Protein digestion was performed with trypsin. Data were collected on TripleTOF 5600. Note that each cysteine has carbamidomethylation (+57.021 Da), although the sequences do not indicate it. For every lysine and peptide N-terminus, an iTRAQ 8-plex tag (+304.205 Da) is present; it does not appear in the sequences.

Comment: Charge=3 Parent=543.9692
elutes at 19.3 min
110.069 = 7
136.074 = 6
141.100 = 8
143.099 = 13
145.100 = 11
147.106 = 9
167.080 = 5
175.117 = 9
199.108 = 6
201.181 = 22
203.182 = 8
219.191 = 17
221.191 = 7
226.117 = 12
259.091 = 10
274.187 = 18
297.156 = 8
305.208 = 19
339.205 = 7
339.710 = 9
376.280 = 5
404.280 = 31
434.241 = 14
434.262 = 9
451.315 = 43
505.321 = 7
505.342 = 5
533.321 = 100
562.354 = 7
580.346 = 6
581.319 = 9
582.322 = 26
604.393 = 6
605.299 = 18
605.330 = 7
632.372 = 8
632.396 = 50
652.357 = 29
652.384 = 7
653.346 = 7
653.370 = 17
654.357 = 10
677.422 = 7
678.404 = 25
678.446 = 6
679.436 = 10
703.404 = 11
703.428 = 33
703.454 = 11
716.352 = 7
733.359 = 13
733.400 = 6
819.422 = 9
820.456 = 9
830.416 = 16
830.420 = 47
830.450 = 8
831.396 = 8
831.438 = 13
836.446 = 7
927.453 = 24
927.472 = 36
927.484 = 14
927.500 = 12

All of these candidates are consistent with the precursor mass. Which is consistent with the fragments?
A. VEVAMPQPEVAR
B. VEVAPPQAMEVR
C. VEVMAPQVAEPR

Answer B: VEVAPPQAMEVR.

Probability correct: 0.99
Peak labels:
y1+	175.117
y2+	274.187
int. PQA	297.156
a1+	376.280
b1+	404.280
a2+	505.321
b2+	533.321
a3+	604.393
y5+	605.299
b3+	632.396
b4+	703.428
y6+	733.359
y7+	830.420
y8+	927.472